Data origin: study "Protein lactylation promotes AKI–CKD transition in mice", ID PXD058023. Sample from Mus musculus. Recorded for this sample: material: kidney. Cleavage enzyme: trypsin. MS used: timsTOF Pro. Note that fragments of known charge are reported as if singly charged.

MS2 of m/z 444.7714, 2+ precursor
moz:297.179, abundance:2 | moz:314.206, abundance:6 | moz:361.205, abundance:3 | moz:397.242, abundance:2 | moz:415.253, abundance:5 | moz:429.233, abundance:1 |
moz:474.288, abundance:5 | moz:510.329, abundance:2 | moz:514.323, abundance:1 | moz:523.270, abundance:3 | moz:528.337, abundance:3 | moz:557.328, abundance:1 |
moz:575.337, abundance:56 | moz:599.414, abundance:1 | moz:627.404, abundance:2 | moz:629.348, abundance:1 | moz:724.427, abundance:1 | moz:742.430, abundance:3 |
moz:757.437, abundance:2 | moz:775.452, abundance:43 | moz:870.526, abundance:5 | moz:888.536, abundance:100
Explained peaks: y3+ +VDK 361.205 | y4+ +L 474.288 | y5+ +T 575.337 | y6+ +K(lac) 775.452 | b2+ +LK(lac) 314.206 | b3+ +T 415.253 | b4+ +L 528.337 | b5+ +V 627.404 | b6+ +D 742.430 | y5-H2O+ 557.328 | y6-H2O+ 757.437 | b2-NH3+ 297.179 | b3-H2O+ 397.242 | b4-H2O+ 510.329 | b6-H2O+ 724.427 | a5+ 599.414 | precursor+ 888.536 | TLVD internal 429.233 | K(lac)TLV internal 514.323
Proposed sequence: LK(lac)TLVDK
Conf.: 0.75
Other candidates: other (prob. 0.25)